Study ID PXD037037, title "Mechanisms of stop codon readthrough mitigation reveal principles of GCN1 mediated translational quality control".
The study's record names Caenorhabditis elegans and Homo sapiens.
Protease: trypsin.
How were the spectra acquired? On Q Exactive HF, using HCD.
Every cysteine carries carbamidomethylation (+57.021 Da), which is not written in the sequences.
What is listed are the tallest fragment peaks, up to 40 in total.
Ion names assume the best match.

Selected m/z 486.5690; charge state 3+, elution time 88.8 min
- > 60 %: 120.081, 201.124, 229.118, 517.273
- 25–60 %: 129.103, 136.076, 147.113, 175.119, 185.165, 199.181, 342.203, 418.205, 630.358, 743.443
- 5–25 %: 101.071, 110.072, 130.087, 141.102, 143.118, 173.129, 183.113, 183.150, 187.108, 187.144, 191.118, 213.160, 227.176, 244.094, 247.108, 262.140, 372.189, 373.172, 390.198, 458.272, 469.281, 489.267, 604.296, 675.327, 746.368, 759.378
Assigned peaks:
- imm(F), 120.08
- imm(Y), 136.08
- y1-H2O, 129.10
- y1, 147.11
- y1-NH3, 130.09
- y2, 262.14
- y6, 675.33
- y5, 604.30
- y3-NH3, 373.17
- y4, 489.27
- imm(Q), 101.07
- y7, 746.37
- y3-H2O, 372.19
- y3, 390.20
- b2-H2O, 247.11
Candidate: YTVNSFAADVQDK (99%)
Modifications: none
Chemical formula: C64H96N16O23
Calculated mass: 1456.6834 Da
Precursor error: +1.2 ppm
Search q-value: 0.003
Source protein: VWFA domain-containing protein (CELE_T19D12.4, O76836)
Location: 88-100
Protein's organism: Caenorhabditis elegans
Residues whose order the peaks leave open: Y1-F6